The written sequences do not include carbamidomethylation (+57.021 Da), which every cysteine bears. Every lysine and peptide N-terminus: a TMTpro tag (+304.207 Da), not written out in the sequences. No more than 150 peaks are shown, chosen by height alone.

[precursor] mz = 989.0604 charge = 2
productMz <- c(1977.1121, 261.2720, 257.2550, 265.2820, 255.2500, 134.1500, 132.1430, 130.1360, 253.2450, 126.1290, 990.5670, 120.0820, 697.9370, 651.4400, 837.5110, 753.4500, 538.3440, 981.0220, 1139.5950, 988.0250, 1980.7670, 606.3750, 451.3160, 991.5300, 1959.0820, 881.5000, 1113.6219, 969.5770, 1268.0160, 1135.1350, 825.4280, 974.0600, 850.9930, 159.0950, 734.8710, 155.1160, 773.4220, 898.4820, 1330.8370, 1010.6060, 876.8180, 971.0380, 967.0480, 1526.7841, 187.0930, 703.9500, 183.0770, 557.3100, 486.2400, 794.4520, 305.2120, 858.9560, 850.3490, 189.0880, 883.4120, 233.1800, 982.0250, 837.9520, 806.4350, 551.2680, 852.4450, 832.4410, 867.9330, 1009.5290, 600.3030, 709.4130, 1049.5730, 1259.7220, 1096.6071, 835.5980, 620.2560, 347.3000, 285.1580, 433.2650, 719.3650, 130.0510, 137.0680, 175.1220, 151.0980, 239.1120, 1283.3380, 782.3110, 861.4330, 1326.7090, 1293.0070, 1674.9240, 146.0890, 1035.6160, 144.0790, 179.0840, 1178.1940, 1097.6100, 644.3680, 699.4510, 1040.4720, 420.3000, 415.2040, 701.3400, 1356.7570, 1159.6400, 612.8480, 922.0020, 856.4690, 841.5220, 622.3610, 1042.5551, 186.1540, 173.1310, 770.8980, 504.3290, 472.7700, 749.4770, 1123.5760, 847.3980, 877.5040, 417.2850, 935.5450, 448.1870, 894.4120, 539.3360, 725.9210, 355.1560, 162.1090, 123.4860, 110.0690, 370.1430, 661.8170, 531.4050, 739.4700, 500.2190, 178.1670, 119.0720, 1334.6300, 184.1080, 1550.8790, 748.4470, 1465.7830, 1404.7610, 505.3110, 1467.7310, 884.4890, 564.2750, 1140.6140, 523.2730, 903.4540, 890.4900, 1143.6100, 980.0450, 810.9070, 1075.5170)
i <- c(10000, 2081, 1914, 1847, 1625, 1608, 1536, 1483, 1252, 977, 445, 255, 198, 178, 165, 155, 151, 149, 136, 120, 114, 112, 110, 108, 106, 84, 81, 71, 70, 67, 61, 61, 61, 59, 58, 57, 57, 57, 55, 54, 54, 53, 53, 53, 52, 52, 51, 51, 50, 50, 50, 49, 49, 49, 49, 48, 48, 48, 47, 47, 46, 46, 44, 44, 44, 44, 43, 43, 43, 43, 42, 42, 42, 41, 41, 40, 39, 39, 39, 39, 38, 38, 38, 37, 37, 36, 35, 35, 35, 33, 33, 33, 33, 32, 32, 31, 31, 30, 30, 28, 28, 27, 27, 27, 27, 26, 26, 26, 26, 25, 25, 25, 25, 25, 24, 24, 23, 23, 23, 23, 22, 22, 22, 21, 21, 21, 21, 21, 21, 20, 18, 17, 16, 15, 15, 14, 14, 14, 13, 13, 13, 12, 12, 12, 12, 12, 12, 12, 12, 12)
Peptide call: LSTFQQMWISK (90%)
Modified residues: only the fixed ones
Calculated monoisotopic mass: 1976.1050 Da
Share of listed intensity explained: 55%
Bonds covered: 7 of 10
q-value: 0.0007
Precursor neutral mass: 1976.106 Da
Specificity: one end was not made by the enzyme
Peaks accounted for: 1977.1121 p, 134.1500 reporter, 132.1430 reporter, 130.1360 reporter, 126.1290 reporter, 120.0820 imm. F, 651.4400 y3, 837.5110 y4, 753.4500 b4, 538.3440 y2, 606.3750 b3, 451.3160 y1, 991.5300 b6-H2O, 881.5000 b5, 1526.7841 b10, 305.2120 cleaved tag, 1096.6071 y6, 1097.6100 y6 iso1, 612.8480 y7 2+, 1123.5760 b7-NH3, 1140.6140 b7, 980.0450 p-H2O 2+

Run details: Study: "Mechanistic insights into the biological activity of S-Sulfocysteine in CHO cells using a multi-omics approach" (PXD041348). Biological source: Cricetulus griseus. Recorded for this sample: run type: fraction series; strain: CHO-K1 GS; material: cells; extract: tryptic peptides, high pH reversed-phase fraction; fraction: fraction 4. Protease used: trypsin. Analysis was carried out on timsTOF Pro.